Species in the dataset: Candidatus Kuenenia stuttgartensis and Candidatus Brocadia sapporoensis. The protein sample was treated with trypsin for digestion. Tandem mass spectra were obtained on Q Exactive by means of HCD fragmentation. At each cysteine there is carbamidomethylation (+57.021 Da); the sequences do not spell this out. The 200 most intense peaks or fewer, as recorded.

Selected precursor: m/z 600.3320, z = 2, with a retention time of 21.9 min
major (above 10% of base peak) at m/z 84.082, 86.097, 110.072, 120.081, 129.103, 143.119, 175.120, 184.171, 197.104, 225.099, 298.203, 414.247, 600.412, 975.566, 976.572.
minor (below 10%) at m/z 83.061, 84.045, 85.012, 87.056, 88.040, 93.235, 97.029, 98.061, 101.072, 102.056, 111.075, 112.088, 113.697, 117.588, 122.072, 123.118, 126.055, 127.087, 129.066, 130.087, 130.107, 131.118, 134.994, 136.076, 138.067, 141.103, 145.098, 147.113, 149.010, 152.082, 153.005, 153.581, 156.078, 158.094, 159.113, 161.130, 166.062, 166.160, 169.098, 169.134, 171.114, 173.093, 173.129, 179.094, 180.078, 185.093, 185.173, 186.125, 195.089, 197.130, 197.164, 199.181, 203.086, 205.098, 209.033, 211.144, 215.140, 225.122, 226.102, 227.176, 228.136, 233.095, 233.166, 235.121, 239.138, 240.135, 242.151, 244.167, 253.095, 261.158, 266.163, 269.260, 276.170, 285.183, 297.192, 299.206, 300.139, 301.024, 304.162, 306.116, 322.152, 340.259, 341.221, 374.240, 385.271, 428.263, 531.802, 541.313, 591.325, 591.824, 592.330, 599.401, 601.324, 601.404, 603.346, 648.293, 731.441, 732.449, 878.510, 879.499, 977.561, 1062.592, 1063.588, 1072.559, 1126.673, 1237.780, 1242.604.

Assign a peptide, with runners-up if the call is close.
HSPFKSELVR
Match probability: 99%

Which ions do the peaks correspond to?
[(84.045, "immonium E-H2O"), (84.082, "immonium K-NH3"), (86.097, "immonium L/I"), (102.056, "immonium E"), (110.072, "immonium H"), (111.075, "immonium H M+1"), (112.088, "immonium R-NH3"), (120.081, "immonium F"), (158.094, "y1-NH3"), (175.120, "y1"), (185.093, "internal-SP"), (197.104, "a2"), (225.099, "b2"), (226.102, "b2 M+1"), (276.170, "internal-FK"), (322.152, "b3"), (531.802, "y9^2+"), (591.325, "precursor-H2O^2+"), (591.824, "precursor-H2O^2+ M+1"), (592.330, "precursor-H2O^2+ M+2"), (603.346, "y5"), (731.441, "y6"), (732.449, "y6 M+1"), (878.510, "y7"), (975.566, "y8"), (976.572, "y8 M+1"), (1062.592, "y9"), (1063.588, "y9 M+1")]

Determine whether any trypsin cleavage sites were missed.
Yes, 1; the enzyme did not cut after K5.

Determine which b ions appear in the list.
b2 and b3.